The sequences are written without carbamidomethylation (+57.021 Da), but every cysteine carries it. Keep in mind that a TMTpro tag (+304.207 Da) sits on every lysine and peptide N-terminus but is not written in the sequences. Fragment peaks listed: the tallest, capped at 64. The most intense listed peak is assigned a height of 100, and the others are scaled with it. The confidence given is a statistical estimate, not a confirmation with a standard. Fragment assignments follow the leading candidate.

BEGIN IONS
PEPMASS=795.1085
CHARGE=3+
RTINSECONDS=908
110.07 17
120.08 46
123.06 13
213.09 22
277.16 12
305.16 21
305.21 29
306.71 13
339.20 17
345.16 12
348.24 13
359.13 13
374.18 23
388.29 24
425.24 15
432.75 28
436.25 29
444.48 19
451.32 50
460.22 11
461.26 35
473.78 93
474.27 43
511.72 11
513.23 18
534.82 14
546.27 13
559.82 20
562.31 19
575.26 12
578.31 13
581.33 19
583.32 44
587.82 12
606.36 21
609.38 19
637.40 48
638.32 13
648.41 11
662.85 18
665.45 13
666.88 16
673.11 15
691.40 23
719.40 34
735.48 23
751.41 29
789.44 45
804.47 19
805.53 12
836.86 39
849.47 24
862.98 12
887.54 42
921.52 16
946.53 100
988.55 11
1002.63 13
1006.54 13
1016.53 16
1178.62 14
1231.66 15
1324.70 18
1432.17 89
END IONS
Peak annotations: y1 +K = 451.32 | y2 +W = 637.40 | y4 +PD = 849.47 | y4^2 = 425.24 | y5 +P = 946.53 | y5^2 = 473.78 | b1 +M = 436.25 | b2 +F = 583.32 | b4 +PA = 751.41 | b6 +LG = 921.52 | b10 = 1324.70 | b9-H2O = 1178.62 | prec-NH3^3 = 789.44 | QLP internal = 339.20 | imm. F = 120.08 | tag ion = 305.21
Sequence: MFPALGFGAQLPPDWK
Posterior probability: 99%
Chemical formula: C102[13C]14H173N21[15N]4O26S
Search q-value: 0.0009
Protein: Copine-2 (CPNE2, Q96FN4)
Protein positions: 357-372
Organism: Homo sapiens
Precursor neutral mass: 2382.304 Da
Residues the ladder does not order: P3-A4, L5-G6, F7-Q10, P13-D14

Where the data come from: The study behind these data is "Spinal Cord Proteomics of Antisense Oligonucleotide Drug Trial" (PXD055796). Organism(s): Homo sapiens. Conditions of this sample: run type: fraction series; material: spinal cord tissue; extract: high-pH reversed-phase peptide fraction; fraction: 43. The proteins had been digested by trypsin. Note that the data were acquired on Orbitrap Astral with HCD fragmentation.